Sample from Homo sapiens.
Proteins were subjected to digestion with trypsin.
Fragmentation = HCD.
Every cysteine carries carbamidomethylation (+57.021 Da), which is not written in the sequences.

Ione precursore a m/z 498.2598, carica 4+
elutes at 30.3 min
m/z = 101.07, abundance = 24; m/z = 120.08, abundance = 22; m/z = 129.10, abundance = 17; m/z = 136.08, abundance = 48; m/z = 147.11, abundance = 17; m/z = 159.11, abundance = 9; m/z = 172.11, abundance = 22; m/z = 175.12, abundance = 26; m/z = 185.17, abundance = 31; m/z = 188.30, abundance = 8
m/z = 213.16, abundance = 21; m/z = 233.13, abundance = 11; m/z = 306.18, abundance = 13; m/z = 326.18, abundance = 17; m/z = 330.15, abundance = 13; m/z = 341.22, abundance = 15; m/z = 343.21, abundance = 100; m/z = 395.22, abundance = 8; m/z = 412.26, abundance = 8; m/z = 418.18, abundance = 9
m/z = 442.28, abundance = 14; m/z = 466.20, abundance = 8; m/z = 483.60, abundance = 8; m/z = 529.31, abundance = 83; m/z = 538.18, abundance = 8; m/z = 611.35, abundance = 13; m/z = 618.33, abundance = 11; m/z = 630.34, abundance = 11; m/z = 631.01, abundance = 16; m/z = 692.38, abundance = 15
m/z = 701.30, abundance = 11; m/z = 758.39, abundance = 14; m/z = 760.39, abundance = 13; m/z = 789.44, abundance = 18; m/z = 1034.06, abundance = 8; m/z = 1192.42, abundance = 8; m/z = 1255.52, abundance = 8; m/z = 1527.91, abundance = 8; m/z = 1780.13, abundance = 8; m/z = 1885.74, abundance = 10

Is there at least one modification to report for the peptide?
Yes (oxidation on M7).

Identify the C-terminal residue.
It is arginine (R).

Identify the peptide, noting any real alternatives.
LVQAAQM(ox)LQSDPYSVPAR
Certainty: 99%

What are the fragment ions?
y1+ +R 175.12
y3+ +PA 343.21
y3++ 172.11
y4+ +V 442.28
y5+ +S 529.31
y6+ +Y 692.38
y7+ +P 789.44
y7++ 395.22
b2+ +LV 213.16
b3+ +Q 341.22
b4+ +A 412.26
b6+ +AQ 611.35
b7+ +M(ox) 758.39
y3-NH3+ 326.18
a2+ 185.17
int. AAQM(ox) 418.18
immonium Q 101.07
immonium Y 136.08

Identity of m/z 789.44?
m/z 789.44 is identified as y7+, representing the last 7 residues (PYSVPAR), charge 1+.

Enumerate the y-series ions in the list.
y1, y3, y4, y5, y6 and y7.

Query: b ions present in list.
b2, b3, b4, b6 and b7.

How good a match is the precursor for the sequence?
Using the theoretical m/z of 498.2570, one obtains an error of +5.6 ppm.